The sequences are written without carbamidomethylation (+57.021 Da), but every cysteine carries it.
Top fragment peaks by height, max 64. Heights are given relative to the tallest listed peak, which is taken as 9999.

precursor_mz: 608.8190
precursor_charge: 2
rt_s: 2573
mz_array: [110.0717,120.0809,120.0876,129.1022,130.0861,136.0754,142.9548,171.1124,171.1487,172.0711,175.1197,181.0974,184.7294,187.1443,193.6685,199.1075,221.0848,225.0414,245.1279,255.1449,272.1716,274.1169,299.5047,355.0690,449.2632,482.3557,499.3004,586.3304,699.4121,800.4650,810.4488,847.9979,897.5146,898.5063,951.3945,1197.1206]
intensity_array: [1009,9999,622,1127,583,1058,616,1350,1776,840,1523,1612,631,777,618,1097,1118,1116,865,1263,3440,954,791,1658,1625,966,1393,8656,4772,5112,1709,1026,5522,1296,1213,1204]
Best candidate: GN[Deamidated]FPTLSVQPR
P(correct): 99%
Modifications: deamidation on N2; Molecular formula: C54H85N15O17; Calculated monoisotopic mass: 1215.6248 Da; Explained intensity: 68%; Protein: Terminal nucleotidyltransferase 5B (TENT5B, Q96A09); Position in protein: 74-84; Organism: Homo sapiens; Measured neutral mass: 1215.623 Da; Order not shown by the fragments: G1-F3, V8-Q9
Ion assignments: immonium F (120.0809), int PT-28 (171.1124), y1 (175.1197), int PT-18 (181.0974), int PT (199.1075), int FP (245.1279), y2-17 (255.1449), y2 (272.1716), y8^2 (449.2632), y4 (499.3004), y5 (586.3304), y6 (699.4121), y7 (800.4650), y8 (897.5146)

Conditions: Species sampled: Homo sapiens. Enzyme: trypsin. Method used for fragmentation: HCD.